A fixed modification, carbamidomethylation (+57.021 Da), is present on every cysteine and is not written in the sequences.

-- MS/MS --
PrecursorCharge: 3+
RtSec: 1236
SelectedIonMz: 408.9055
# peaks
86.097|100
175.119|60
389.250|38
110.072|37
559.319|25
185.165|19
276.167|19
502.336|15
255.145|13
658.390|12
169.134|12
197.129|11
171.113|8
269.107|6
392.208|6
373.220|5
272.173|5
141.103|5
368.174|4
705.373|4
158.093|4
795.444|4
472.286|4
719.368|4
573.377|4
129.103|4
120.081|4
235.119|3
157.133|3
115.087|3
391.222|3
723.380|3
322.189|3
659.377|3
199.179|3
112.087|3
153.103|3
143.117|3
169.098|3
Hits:
* IAHATASALLTR (confidence 99%)
Modifications: none; Molecular formula: C53H93N17O16; Calculated mass: 1223.6986 Da; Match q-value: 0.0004; Order not shown by the fragments: I1-H3, A4-S7
What each peak is: 86.097 is L/I immonium, 175.119 is y1, 389.250 is y3, 110.072 is H immonium, 276.167 is y2, 502.336 is y4, 705.373 is b8-H2O, 158.093 is y1-NH3, 573.377 is y5, 157.133 is a2, 723.380 is b8, 322.189 is b3, 112.087 is R-NH3 immonium
Probably co-isolated: TPVMHVSVTPR [z=3] - 272.173 is y2, 373.220 is y3, 472.286 is y4, 559.319 is y5, 658.390 is y6, 795.444 is y7

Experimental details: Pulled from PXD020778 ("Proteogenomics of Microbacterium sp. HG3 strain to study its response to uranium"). Sample origin: Microbacterium sp. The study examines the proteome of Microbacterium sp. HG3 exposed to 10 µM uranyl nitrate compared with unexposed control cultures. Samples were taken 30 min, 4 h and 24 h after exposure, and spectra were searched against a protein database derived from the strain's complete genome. Recorded for this sample: strain: HG3. The protease here was trypsin. Spectra from Q Exactive HF.